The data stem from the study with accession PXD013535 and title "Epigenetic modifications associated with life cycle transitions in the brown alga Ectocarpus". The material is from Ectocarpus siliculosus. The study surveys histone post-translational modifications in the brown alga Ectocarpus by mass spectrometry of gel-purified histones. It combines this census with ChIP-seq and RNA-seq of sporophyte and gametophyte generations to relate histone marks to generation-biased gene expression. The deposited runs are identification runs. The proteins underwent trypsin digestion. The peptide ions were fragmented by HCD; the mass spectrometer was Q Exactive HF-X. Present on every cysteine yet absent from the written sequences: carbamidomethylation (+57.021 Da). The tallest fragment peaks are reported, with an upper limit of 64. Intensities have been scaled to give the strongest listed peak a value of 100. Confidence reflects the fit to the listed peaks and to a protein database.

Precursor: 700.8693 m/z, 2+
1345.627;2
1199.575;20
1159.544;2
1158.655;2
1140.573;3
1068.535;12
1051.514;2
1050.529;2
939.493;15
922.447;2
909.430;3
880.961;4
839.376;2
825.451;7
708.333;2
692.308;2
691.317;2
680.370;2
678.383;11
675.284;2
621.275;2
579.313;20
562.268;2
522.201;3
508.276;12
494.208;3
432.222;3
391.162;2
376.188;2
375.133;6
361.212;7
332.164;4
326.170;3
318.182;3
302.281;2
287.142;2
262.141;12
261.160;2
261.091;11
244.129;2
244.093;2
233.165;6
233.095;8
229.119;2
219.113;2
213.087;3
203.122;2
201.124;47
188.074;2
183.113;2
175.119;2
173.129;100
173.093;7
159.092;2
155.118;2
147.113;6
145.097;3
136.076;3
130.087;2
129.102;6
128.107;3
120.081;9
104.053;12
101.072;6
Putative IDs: {"LFDYDTVTSVLK": "90%"}
Precursor error: +0.4 ppm; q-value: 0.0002; From protein: Ornithine cyclodeaminase (OCD, D8LRH6); Species: Ectocarpus siliculosus; Neutral mass: 1399.724 Da
Peak labels:
- 120.081: Imm-F
- 233.165: a2+
- 147.113: y1+
- 129.102: y1-H2O+
- 1140.573: y10+
- 136.076: Imm-Y
- 130.087: y1-NH3+
- 376.188: b3+
- 261.160: b2+
- 562.268: y10-NH3++
Likely also present: TVMENFVAFVDK/2 at m/z 700.35, with b2+ 201.124, y2+ 262.141, b3+ 332.164, y4+ 508.276, y5+ 579.313, y6+ 678.383, y7+ 825.451, y8+ 939.493, y9+ 1068.535, y10+ 1199.575